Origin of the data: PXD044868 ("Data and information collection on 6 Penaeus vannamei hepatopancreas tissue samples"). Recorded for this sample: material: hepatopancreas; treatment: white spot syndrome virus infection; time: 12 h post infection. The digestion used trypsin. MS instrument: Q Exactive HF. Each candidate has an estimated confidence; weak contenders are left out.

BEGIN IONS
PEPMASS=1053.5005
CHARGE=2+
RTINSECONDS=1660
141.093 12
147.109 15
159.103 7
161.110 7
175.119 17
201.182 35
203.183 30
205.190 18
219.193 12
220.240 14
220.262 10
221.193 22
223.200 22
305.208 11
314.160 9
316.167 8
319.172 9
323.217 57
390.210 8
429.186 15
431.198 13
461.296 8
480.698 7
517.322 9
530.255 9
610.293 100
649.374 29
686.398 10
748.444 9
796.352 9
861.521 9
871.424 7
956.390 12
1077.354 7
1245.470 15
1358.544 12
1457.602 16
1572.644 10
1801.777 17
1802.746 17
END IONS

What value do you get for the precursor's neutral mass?
Subtract 1.00728 from the m/z and multiply the result by 2: 2104.986 Da.

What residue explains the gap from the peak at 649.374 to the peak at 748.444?
The residue mass of valine (V) is 99.068, which matches the gap of 99.070.

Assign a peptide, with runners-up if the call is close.
- TK(itraq8)DVIC(cam)EC(cam)ADGYAGSR: near certain

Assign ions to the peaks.
175.12 [y1], 319.17 [y3], 390.21 [y4], 517.32 [b2-NH3], 610.29 [y6], 649.37 [b3], 748.44 [b4], 796.35 [y8], 861.52 [b5], 956.39 [y9], 1245.47 [y11], 1358.54 [y12], 1457.60 [y13], 1572.64 [y14]

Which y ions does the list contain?
y1, y3, y4, y6, y8, y9, y11, y12, y13 and y14.